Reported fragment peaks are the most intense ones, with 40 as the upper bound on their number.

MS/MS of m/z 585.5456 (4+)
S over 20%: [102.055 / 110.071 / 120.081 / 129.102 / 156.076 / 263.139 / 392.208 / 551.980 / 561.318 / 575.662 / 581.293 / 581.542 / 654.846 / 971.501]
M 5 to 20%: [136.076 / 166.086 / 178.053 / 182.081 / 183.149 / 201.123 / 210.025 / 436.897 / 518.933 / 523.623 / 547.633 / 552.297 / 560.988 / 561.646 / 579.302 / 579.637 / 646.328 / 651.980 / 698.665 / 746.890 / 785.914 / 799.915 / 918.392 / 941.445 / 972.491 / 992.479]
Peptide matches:
* KVETSDEEIHDLHQRIDKF - about even
Precursor neutral mass: 2338.153 Da
Identified fragments:
Imm-F 120.08
Imm-H 110.07
y10 2+ 654.85
precursor-NH3 4+ iso1 581.54
Imm-E 102.06
precursor-NH3 4+ 581.29
y1 166.09
y10 3+ 436.90
y15 2+ 941.45
b8 918.39
y10-NH3 2+ 646.33

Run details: Species of origin: Homo sapiens. Experimental condition: material: prefrontal cortex, sarkosyl-insoluble filament extract; clinical group: FTLD-TDP type C; extract: sarkosyl-insoluble, chymotrypsin digest; fraction: 4. Proteolysis was carried out with chymotrypsin. Mass spectrometer Q Exactive Plus, fragmentation HCD.